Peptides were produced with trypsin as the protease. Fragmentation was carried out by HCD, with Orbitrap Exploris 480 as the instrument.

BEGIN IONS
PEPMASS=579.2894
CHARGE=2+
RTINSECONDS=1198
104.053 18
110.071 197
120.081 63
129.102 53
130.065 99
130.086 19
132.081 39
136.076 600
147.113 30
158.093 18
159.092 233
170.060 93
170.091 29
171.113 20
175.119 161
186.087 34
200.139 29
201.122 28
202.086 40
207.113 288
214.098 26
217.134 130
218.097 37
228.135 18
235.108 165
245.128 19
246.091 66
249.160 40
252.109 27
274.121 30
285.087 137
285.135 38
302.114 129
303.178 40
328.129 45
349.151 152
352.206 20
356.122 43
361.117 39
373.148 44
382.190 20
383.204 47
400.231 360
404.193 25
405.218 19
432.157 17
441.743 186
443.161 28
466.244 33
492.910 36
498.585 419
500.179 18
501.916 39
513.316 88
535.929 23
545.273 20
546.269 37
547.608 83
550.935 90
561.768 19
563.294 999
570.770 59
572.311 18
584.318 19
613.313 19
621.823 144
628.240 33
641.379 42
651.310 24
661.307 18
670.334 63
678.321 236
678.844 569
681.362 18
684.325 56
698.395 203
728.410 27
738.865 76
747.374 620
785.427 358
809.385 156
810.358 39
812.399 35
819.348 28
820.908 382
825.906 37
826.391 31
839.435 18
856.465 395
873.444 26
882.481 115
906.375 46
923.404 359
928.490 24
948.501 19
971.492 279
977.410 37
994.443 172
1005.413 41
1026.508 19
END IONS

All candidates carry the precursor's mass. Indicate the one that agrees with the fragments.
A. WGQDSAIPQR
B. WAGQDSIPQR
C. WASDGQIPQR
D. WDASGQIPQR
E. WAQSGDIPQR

Candidate D. The counts of b and y ions that match are 5 for A, 5 for B, 7 for C, 11 for D and 5 for E.

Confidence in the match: 99%
Peaks accounted for:
158.093  y(1)-NH3
159.092  imm. W
175.119  y(1)
274.121  a(2)
302.114  b(2)
303.178  y(2)
373.148  b(3)
383.204  y(3)-NH3
400.231  y(3)
513.316  y(4)
570.770  parent-NH3 2+
628.240  b(6)-NH3
641.379  y(5)
681.362  y(6)-NH3
698.395  y(6)
785.427  y(7)
839.435  y(8)-NH3
856.465  y(8)
971.492  y(9)